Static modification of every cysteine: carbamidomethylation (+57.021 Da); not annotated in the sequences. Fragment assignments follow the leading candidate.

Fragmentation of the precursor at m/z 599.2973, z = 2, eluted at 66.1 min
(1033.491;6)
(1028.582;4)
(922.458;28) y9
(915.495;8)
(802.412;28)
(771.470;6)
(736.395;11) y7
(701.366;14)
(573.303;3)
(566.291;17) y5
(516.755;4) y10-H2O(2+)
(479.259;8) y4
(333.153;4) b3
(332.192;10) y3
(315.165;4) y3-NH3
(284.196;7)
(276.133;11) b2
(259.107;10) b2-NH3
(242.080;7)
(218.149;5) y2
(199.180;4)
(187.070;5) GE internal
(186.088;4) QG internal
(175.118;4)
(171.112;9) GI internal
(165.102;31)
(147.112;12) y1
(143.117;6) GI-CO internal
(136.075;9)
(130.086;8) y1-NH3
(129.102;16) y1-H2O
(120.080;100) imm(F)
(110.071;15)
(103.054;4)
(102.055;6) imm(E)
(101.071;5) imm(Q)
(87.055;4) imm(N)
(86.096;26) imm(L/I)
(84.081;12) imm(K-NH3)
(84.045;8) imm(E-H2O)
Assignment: FQGEGISFNAK - very strong, 99%
Molecular formula: C54H80N14O17 | Monoisotopic mass: 1196.5826 Da | Mass error: -2.1 ppm | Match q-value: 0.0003 | Source protein: DAB2 (MEDL_3082, A0A8S3PY17) | Observed mass: 1196.580 Da

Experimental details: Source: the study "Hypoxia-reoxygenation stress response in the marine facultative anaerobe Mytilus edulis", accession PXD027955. Species: Mytilus edulis. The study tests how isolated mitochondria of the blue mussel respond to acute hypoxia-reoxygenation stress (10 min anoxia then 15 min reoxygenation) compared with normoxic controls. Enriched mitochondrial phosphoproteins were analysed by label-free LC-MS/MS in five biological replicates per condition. Recorded for this sample: material: digestive gland mitochondria; extract: phosphoprotein enrichment; treatment: hypoxia-reoxygenation (10 min anoxia, 15 min reoxygenation). Proteins were digested with trypsin. Data were collected on Q Exactive.